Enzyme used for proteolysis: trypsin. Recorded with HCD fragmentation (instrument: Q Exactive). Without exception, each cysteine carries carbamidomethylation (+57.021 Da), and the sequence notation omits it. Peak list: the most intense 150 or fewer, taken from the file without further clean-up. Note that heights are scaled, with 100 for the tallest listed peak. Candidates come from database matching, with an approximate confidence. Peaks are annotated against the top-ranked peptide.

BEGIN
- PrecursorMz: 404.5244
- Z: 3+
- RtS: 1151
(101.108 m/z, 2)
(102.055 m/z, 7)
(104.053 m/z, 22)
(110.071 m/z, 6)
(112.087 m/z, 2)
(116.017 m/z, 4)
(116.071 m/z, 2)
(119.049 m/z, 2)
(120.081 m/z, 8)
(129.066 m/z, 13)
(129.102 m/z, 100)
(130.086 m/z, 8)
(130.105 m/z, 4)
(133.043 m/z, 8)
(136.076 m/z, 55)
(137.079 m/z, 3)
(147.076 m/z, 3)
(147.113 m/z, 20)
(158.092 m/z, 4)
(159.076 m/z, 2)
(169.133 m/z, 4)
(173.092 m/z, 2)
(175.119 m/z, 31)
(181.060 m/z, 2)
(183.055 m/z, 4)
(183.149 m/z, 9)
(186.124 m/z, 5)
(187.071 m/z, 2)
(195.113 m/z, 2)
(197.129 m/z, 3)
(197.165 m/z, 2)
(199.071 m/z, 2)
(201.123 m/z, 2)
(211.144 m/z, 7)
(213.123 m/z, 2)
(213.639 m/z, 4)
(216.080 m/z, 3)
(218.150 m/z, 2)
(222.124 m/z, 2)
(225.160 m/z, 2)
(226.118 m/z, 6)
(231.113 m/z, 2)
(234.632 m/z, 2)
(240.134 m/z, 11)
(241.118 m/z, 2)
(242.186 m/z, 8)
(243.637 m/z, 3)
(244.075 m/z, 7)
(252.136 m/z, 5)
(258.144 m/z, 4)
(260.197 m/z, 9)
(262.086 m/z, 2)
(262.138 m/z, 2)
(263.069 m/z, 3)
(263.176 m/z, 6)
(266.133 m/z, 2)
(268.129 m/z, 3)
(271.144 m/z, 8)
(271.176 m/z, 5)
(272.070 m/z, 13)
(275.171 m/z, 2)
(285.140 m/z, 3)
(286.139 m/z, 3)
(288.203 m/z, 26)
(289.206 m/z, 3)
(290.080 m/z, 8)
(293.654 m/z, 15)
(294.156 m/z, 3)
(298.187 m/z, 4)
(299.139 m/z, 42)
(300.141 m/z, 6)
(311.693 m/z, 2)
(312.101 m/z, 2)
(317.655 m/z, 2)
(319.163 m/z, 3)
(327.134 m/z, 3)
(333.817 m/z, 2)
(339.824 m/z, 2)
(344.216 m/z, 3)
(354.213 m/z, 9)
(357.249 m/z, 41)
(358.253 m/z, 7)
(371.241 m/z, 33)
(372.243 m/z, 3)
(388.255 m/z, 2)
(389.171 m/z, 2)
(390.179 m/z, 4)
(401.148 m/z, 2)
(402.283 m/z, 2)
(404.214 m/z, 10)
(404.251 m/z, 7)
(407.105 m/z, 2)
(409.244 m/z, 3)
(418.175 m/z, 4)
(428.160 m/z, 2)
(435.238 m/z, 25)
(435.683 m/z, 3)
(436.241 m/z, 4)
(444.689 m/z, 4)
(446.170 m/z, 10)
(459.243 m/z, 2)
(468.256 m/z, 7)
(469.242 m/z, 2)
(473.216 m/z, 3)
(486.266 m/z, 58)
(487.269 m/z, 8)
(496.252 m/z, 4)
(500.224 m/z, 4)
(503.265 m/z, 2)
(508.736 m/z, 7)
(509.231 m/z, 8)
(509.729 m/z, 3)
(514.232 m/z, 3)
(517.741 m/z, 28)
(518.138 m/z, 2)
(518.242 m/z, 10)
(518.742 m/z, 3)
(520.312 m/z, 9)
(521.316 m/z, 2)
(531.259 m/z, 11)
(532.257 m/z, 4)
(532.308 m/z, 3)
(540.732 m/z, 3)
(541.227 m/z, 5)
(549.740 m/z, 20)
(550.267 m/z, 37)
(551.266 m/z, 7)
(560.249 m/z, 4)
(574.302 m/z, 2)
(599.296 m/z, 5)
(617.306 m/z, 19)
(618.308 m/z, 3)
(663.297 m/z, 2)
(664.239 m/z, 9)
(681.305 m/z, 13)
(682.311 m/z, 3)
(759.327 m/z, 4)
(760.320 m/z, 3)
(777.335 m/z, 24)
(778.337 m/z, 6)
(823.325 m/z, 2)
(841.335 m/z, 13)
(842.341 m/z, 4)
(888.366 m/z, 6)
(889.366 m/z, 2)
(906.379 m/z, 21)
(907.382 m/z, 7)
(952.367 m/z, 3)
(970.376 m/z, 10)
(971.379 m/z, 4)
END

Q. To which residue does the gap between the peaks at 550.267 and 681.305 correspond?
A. The two peaks differ by 131.038; this matches methionine (M), residue mass 131.040.

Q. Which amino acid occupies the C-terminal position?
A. R (arginine).

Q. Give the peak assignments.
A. 175.119 [y1], 288.203 [y2], 435.238 [y3], 550.267 [y4], 681.305 [y5], 841.335 [y6], 970.376 [y7], 549.740 [y8^2], 242.186 [b2], 531.259 [b4], 266.133 [b4^2], 389.171 [b6^2], 158.092 [y1-NH3], 271.176 [y2-NH3], 371.241 [y3-CH4SO], 486.266 [y4-CH4SO], 532.257 [y4-H2O], 617.306 [y5-CH4SO], 663.297 [y5-H2O], 777.335 [y6-CH4SO], 823.325 [y6-H2O], 906.379 [y7-CH4SO], 952.367 [y7-H2O], 517.741 [y8-CH4SO^2], 540.732 [y8-H2O^2], 541.227 [y8-NH3^2], 225.160 [b2-NH3], 514.232 [b4-NH3], 503.265 [a4], 407.105 [CMD internal], 418.175 [KEC internal], 101.108 [immonium K], 102.055 [immonium E], 104.053 [immonium M], 112.087 [immonium R-NH3], 133.043 [immonium C(cam)], 289.206 [y2 iso1], 372.243 [y3-CH4SO iso1], 436.241 [y3 iso1], 487.269 [y4-CH4SO iso1], 518.242 [y8-CH4SO^2 iso1], 518.742 [y8-CH4SO^2 iso2], 551.266 [y4 iso1], 618.308 [y5-CH4SO iso1], 682.311 [y5 iso1], 778.337 [y6-CH4SO iso1], 842.341 [y6 iso1], 907.382 [y7-CH4SO iso1], 971.379 [y7 iso1]

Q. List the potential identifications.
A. {"LKECMDM(ox)LR": "firm, 99%"}